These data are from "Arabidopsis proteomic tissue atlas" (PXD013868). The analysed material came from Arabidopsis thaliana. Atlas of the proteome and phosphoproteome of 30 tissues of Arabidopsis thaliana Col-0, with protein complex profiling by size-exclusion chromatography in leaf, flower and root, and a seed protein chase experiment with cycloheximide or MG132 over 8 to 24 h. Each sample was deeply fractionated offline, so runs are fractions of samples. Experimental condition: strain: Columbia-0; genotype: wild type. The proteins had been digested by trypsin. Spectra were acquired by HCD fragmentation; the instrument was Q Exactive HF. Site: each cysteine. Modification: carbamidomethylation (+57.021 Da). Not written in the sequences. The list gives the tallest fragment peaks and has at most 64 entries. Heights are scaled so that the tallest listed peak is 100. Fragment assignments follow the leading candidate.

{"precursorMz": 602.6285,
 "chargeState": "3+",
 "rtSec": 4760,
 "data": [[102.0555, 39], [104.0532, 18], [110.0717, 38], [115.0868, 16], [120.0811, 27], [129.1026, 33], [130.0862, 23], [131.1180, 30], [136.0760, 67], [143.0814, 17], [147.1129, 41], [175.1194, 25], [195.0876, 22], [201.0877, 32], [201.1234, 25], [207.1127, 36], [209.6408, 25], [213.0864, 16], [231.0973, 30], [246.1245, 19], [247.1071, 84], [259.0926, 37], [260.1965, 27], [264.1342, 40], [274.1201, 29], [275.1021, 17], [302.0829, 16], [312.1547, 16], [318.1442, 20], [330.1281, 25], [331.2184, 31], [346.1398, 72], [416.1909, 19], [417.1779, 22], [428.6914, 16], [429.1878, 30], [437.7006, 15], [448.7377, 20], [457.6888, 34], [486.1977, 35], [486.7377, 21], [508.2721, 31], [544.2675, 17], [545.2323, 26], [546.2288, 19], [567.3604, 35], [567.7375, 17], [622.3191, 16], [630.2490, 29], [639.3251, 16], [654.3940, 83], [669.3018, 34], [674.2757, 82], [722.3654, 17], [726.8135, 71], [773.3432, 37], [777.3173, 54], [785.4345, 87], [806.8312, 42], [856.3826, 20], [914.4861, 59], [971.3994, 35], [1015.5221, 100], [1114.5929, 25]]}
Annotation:
- 147.1129: y1
- 260.1965: y2
- 567.3604: y5
- 654.3940: y6
- 785.4345: y7
- 914.4861: y8
- 1015.5221: y9
- 508.2721: y9++
- 1114.5929: y10
- 622.3191: y11++
- 722.3654: y13++
- 129.1026: y1-H2O
- 130.0862: y1-NH3
- 448.7377: y8-H2O++
- 274.1201: b2-H2O
- 275.1021: b2-NH3
- 346.1398: b3-NH3
- 416.1909: b4-H2O
- 417.1779: b4-NH3
- 545.2323: b5-H2O
- 546.2288: b5-NH3
- 674.2757: b6-H2O
- 773.3432: b7-H2O
- 264.1342: a2
- 115.0868: internal-AA-CO
- 143.0814: internal-AA
- 195.0876: internal-GH
- 201.0877: internal-AE
- 201.1234: internal-VT
- 213.0864: internal-TE-H2O
- 231.0973: internal-TE
- 259.0926: internal-EE
- 330.1281: internal-AEE
- 102.0555: Imm-E
- 104.0532: Imm-M
- 110.0717: Imm-H
- 136.0760: Imm-Y
Proposed peptides:
- QYAAEEVTEMSGHLLK (prob. 99%)
Modifications: none | Theoretical neutral mass: 1804.8665 Da | Explained intensity: 62% | Bonds covered: 10 of 15 | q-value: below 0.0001